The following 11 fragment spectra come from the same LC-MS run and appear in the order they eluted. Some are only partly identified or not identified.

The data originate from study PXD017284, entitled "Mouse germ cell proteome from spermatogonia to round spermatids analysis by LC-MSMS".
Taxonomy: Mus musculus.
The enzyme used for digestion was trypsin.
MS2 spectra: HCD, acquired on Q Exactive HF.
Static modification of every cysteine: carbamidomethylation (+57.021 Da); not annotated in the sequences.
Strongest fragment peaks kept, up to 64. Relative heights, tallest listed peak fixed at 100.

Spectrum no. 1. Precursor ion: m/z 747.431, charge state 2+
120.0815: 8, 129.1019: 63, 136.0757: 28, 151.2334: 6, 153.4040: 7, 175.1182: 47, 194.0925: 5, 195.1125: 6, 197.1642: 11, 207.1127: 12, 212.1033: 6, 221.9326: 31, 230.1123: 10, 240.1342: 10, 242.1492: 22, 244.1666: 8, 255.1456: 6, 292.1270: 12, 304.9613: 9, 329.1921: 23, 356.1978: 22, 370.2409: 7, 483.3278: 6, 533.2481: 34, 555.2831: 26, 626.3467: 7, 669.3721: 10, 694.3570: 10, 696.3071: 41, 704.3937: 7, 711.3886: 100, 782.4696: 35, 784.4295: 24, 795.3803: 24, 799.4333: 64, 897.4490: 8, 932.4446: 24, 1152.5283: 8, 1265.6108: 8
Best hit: KLQLIADPERPGR at M+1 (confidence 0.99)
Chemical formula: C65H113N21O19; Explained intensity: 33%
What each peak is: 711.3886 [y6], 175.1182 [y1], 782.4696 [b7], 329.1921 [y3], 356.1978 [y6²⁺], 694.3570 [y6-NH3], 897.4490 [y8], 626.3467 [y11²⁺], 370.2409 [b3], 483.3278 [b4]

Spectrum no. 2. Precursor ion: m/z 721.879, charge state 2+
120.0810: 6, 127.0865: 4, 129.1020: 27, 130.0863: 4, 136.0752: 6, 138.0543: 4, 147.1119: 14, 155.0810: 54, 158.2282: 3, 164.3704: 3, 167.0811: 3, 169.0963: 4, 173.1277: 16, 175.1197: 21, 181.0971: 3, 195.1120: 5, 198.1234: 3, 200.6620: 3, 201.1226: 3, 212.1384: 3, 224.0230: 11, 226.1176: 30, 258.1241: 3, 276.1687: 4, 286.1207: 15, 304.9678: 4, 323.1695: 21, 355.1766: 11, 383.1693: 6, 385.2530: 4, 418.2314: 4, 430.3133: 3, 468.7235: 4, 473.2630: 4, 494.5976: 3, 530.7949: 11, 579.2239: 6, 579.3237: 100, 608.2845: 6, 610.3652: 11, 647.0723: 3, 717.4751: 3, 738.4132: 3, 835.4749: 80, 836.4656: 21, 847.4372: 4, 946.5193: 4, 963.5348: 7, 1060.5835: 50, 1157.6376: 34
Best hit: PGMPPQPQGPAPLR (confidence 0.99)
Chemical formula: C64H103N19O17S; Explained intensity: 73%
What each peak is: 579.3237 [y11²⁺], 835.4749 [y8], 155.0810 [b2], 1060.5835 [y10], 1157.6376 [y11], 226.1176 [internal PQ], 323.1695 [internal PPQ], 175.1197 [y1], 286.1207 [b3], 355.1766 [a4], 530.7949 [y10²⁺], 610.3652 [y6], 963.5348 [y9], 383.1693 [b4], 608.2845 [b6], 195.1120 [internal PP], 169.0963 [internal PA], 127.0865 [a2], 385.2530 [y3], 738.4132 [y7], 258.1241 [a3], 198.1234 [internal PQ-CO]

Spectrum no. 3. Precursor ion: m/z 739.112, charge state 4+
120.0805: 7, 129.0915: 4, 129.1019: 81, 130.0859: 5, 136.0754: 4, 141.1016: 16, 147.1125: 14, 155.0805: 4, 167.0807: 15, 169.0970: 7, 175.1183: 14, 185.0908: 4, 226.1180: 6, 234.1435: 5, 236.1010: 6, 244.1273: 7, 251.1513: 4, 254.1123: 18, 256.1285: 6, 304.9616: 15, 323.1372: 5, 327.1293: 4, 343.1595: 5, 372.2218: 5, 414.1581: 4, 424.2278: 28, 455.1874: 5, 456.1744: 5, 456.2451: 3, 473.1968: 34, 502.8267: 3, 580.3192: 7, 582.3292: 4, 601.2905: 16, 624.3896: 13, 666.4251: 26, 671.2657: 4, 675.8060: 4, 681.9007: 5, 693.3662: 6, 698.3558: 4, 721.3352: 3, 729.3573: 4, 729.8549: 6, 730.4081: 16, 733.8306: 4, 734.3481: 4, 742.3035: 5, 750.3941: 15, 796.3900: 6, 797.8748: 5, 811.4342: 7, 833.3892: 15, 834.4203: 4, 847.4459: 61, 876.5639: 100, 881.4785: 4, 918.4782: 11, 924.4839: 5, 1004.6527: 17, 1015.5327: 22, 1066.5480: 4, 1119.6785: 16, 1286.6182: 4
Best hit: KFSGFSAAKPNN(deam)SEQAPSSPAPGTSLSASK at M+2 (confidence 0.45); alternatively KFSGFSAAKPN(deam)NSEQAPSSPAPGTSLSASK at M+2 (confidence 0.40); alternatively KFSGFSAAKPNNSEQ(deam)APSSPAPGTSLSASK at M+2 (confidence 0.05)
What each peak is, taking the likeliest candidate: 129.1019 [y1-H2O], 847.4459 [y9], 424.2278 [y9²⁺], 1015.5327 [y11], 833.3892 [b16²⁺], 750.3941 [y8], 147.1125 [y1], 918.4782 [y10], 120.0805 [imm F], 226.1180 [internal APG], 796.3900 [b8], 256.1285 [internal APS], 693.3662 [y7], 234.1435 [y2], 797.8748 [b15²⁺], 924.4839 [b9], 130.0859 [y1-NH3], 343.1595 [internal APSS], 1286.6182 [y27-NH3²⁺], 414.1581 [internal PNN(deam)S], 733.8306 [b14²⁺], 327.1293 [internal PNN(deam)], 734.3481 [precursor-NH3⁴⁺], 456.2451 [internal PGTSL]

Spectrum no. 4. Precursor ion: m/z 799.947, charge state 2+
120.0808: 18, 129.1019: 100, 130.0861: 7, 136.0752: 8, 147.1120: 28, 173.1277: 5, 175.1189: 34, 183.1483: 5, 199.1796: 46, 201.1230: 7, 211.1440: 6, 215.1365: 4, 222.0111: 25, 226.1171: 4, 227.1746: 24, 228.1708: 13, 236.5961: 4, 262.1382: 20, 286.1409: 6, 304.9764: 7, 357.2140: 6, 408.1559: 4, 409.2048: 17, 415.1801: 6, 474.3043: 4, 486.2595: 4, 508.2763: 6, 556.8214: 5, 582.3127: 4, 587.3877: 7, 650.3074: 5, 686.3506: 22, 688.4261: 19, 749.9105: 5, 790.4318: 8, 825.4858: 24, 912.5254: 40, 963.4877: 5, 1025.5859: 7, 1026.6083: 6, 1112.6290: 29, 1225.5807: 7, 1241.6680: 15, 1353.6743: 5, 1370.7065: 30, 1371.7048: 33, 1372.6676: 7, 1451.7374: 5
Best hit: VKEESLSHTLSVLR at M+1 (confidence 0.99)
Chemical formula: C69H120N20O23; Explained intensity: 41%
What each peak is: 912.5254 [y8], 175.1189 [y1], 1371.7048 [y12+i], 1370.7065 [y12], 1112.6290 [y10], 825.4858 [y7], 688.4261 [y6], 1241.6680 [y11], 228.1708 [b2], 790.4318 [precursor-H2O²⁺], 587.3877 [y5], 211.1440 [b2-NH3], 357.2140 [b3], 749.9105 [y13²⁺], 556.8214 [y10²⁺], 1353.6743 [y12-NH3], 486.2595 [b4], 474.3043 [y4]

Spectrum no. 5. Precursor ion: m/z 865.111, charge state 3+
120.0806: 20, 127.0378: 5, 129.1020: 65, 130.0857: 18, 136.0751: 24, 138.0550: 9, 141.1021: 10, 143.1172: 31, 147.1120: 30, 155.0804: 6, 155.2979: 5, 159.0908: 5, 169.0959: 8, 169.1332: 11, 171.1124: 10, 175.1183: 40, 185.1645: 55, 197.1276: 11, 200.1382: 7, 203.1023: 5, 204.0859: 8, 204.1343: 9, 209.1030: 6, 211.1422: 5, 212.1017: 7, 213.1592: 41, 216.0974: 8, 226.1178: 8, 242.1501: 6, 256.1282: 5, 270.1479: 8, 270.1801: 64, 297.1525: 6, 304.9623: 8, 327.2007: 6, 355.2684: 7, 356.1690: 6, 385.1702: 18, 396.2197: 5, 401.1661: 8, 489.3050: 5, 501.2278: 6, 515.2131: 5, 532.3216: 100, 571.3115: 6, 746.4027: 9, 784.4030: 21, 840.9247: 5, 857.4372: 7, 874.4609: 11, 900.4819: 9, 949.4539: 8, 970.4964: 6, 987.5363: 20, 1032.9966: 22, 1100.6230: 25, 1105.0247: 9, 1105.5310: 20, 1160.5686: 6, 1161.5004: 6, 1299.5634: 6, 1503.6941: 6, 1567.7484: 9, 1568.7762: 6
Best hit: VLGIGSPASELSSSSINAHHDPFLR at M+2 (confidence 0.90)
Chemical formula: C113H179N33O37; Explained intensity: 52%
What each peak is: 532.3216 [y4], 270.1801 [b3], 185.1645 [a2], 213.1592 [b2], 175.1183 [y1], 143.1172 [internal LG-CO], 1032.9966 [y19²⁺], 784.4030 [y6], 120.0806 [imm F], 1105.5310 [y21²⁺+i], 385.1702 [internal PASE], 171.1124 [internal LG], 141.1021 [internal PA-CO], 1567.7484 [y14], 1105.0247 [y21²⁺], 169.0959 [internal PA], 209.1030 [internal AH], 840.9247 [y15²⁺], 256.1282 [internal SPA]

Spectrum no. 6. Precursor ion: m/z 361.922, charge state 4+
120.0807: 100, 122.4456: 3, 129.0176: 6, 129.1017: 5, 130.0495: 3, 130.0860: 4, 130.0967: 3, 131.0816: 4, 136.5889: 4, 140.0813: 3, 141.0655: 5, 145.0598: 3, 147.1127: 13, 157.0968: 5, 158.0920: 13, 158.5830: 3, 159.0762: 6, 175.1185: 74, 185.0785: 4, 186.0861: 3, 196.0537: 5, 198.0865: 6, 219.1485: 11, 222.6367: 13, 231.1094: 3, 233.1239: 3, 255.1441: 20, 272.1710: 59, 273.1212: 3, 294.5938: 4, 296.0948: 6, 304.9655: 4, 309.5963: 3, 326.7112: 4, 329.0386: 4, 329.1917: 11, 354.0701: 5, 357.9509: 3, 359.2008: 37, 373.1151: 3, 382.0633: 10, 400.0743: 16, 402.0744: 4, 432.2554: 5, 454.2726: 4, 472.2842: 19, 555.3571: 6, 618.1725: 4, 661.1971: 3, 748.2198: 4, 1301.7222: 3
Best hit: unassigned

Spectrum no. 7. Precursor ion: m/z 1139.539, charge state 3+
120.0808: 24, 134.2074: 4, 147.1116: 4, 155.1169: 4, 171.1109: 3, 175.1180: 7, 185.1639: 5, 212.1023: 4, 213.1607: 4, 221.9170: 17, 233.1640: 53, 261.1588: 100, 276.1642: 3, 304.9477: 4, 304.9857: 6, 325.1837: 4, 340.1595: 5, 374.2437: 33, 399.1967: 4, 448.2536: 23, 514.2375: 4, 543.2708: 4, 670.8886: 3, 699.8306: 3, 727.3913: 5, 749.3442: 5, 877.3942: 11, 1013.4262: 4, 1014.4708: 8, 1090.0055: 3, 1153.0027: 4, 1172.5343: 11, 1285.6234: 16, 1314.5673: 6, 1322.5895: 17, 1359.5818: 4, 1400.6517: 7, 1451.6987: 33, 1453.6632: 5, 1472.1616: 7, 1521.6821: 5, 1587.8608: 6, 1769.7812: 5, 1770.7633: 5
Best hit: IFIVGGANPNQSFSDVHTMDLGTHQWDTATR at M+1 (confidence 0.90)
Chemical formula: C149H223N43O48S; Explained intensity: 71%
What each peak is: 261.1588 [b2], 233.1640 [a2], 374.2437 [b3], 120.0808 [imm F], 448.2536 [y4], 1322.5895 [y23²⁺], 1285.6234 [y11], 1172.5343 [y10], 1014.4708 [y8], 1472.1616 [y27²⁺], 175.1180 [y1], 1400.6517 [y12], 185.1639 [internal IV-CO], 340.1595 [internal PNQ], 1521.6821 [y28²⁺], 1769.7812 [y15], 749.3442 [y6], 212.1023 [internal NP], 213.1607 [internal IV], 1153.0027 [y20²⁺], 171.1109 [internal LG], 276.1642 [y2]

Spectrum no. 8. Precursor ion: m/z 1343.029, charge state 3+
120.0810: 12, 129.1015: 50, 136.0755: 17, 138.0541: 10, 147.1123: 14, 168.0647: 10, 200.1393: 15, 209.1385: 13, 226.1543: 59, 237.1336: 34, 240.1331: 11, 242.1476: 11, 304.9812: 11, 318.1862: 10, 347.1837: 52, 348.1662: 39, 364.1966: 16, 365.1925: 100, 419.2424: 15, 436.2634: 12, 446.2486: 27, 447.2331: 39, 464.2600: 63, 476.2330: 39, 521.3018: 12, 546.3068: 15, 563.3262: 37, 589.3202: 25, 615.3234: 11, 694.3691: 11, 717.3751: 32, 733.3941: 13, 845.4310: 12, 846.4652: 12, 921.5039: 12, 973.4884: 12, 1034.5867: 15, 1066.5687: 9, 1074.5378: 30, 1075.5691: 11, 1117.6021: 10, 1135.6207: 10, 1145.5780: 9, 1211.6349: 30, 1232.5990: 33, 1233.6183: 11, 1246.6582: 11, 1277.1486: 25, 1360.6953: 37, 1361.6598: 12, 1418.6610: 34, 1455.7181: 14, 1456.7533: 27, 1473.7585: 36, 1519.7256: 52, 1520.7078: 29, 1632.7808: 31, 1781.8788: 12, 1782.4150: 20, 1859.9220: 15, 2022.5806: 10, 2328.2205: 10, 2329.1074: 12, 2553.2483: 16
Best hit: QVHVVSTLTTYMIPKPEEINLLTGESATQQQIEAEK at M+1 (confidence 0.99)
Chemical formula: C176H289N45O60S; Explained intensity: 81%
What each peak is: 365.1925 [b3], 464.2600 [b4], 226.1543 [internal PK], 347.1837 [b3-H2O], 1519.7256 [y14], 129.1015 [y1-H2O], 348.1662 [b3-NH3], 447.2331 [b4-NH3], 476.2330 [y4], 563.3262 [b5], 1360.6953 [b12], 1473.7585 [b13], 1418.6610 [y13], 237.1336 [internal VH], 1232.5990 [y11], 717.3751 [y6], 1632.7808 [y15], 1074.5378 [y9], 1211.6349 [b11-H2O], 446.2486 [b4-H2O], 1456.7533 [b13-NH3], 1277.1486 [y23²⁺], 589.3202 [y5], 136.0755 [imm Y], 2553.2483 [y23], 200.1393 [a2], 1859.9220 [y17], 546.3068 [b5-NH3], 147.1123 [y1], 209.1385 [internal VH-CO], 733.3941 [b7-H2O], 973.4884 [y8], 1361.6598 [y12], 1781.8788 [y32²⁺], 846.4652 [b8-H2O], 845.4310 [y7], 436.2634 [a4], 615.3234 [b11²⁺], 1075.5691 [b19-NH3²⁺], 242.1476 [internal QI], 694.3691 [internal PKPEEI], 1145.5780 [y10], 1066.5687 [b10]

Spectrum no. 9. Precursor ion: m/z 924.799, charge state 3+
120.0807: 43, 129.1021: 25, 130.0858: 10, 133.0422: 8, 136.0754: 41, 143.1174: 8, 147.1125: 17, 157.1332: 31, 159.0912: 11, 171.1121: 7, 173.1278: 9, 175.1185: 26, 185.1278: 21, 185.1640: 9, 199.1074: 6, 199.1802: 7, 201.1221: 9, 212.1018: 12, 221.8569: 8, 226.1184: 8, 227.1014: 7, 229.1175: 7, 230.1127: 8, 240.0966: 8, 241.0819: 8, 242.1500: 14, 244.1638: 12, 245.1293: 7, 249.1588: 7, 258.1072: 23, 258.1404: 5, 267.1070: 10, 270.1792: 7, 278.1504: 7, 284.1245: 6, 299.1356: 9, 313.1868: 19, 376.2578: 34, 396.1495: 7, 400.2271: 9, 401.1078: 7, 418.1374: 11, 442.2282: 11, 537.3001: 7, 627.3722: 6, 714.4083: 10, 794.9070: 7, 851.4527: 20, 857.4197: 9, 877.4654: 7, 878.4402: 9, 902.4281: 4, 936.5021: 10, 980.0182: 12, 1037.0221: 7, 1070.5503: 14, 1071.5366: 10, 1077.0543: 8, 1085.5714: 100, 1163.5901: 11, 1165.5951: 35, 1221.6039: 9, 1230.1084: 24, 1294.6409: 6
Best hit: ALQECPNSGILWSEAVFLEARPQR at M+1 (confidence 0.90)
Chemical formula: C122H191N35O37S; Explained intensity: 58%
What each peak is: 1085.5714 [y19²⁺], 120.0807 [imm F], 1165.5951 [y20²⁺], 157.1332 [a2], 175.1185 [y1], 1230.1084 [y21²⁺], 258.1072 [internal QE], 185.1278 [b2], 851.4527 [y14²⁺], 313.1868 [b3], 242.1500 [internal LQ], 212.1018 [internal PN], 980.0182 [y17²⁺], 418.1374 [internal QEC], 159.0912 [imm W], 442.2282 [b4], 936.5021 [y16²⁺], 1221.6039 [y21-NH3²⁺], 400.2271 [y3], 299.1356 [internal PNS], 1077.0543 [y19-NH3²⁺], 133.0422 [imm C(cam)], 230.1127 [internal QE-CO], 143.1174 [internal GI-CO], 240.0966 [internal QE-H2O], 226.1184 [internal PQ], 794.9070 [y13²⁺], 171.1121 [internal GI], 627.3722 [y5]

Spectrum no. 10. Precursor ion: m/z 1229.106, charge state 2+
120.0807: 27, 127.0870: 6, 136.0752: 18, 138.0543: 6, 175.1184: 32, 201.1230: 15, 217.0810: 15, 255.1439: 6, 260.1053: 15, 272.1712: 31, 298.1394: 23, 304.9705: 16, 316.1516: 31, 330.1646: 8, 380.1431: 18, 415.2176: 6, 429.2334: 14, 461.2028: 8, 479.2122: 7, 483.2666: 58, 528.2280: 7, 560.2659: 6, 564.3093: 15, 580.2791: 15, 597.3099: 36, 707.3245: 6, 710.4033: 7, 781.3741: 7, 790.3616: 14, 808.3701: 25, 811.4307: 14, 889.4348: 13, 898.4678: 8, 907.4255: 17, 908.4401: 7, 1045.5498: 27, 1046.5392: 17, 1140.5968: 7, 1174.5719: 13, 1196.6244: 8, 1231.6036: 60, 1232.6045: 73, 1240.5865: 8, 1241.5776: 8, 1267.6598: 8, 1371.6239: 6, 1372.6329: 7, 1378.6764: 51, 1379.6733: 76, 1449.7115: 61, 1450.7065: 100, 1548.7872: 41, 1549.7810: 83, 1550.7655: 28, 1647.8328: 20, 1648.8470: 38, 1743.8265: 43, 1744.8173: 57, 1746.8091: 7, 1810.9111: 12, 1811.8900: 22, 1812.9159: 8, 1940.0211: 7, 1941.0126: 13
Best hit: VTDLSEYVVAFGEFSTLNPNPR at M+2 (confidence 0.99)
Chemical formula: C111H167N27O36; Explained intensity: 76%
What each peak is: 1450.7065 [y13+i], 1549.7810 [y14+i], 1379.6733 [y12+i], 1232.6045 [y11+i], 1449.7115 [y13], 1231.6036 [y11], 483.2666 [y4], 1378.6764 [y12], 1548.7872 [y14], 1648.8470 [y15+i], 597.3099 [y5], 175.1184 [y1], 272.1712 [y2], 316.1516 [b3], 120.0807 [imm F], 1045.5498 [y9], 808.3701 [b7], 298.1394 [b3-H2O], 1647.8328 [y15], 136.0752 [imm Y], 380.1431 [internal SEY], 907.4255 [b8], 217.0810 [internal TD], 580.2791 [y5-NH3], 201.1230 [b2], 429.2334 [b4], 790.3616 [b7-H2O], 811.4307 [y7], 1174.5719 [y10], 889.4348 [b8-H2O], 1810.9111 [y16], 330.1646 [internal TDL], 898.4678 [y8], 479.2122 [internal SEYV], 710.4033 [y6], 255.1439 [y2-NH3]

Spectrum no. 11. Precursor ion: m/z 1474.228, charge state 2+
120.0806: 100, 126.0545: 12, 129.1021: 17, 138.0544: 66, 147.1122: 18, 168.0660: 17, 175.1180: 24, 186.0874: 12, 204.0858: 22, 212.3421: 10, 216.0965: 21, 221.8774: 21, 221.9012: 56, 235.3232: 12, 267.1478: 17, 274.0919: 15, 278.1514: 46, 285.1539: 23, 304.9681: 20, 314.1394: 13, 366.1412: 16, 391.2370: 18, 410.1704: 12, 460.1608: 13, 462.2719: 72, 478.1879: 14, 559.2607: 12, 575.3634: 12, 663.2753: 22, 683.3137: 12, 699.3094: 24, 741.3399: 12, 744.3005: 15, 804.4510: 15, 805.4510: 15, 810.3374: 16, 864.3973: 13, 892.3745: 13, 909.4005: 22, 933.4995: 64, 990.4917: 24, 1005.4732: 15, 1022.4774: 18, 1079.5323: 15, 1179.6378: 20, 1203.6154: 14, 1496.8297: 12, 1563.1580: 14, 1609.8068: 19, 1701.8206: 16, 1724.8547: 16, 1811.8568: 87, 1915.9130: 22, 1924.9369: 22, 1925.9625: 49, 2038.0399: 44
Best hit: FFDSQGQVLLSDSNTQFVEQTIAIMK at M+1 (confidence 0.99)
Chemical formula: C131H204N32O43S; Explained intensity: 56%
What each peak is: 120.0806 [imm F], 1811.8568 [y16], 462.2719 [y4], 933.4995 [y8], 278.1514 [y2], 2038.0399 [y18], 285.1539 [internal GQV], 909.4005 [b8], 1924.9369 [y17], 216.0965 [internal SQ], 1179.6378 [y10], 1609.8068 [y14], 147.1122 [y1], 1022.4774 [b9], 391.2370 [y3], 267.1478 [a2], 129.1021 [y1-H2O], 1724.8547 [y15], 810.3374 [b7], 1005.4732 [b9-NH3], 805.4510 [y7+i], 804.4510 [y7], 478.1879 [internal FDSQ], 892.3745 [b8-NH3], 186.0874 [internal QG], 410.1704 [b3], 575.3634 [y5]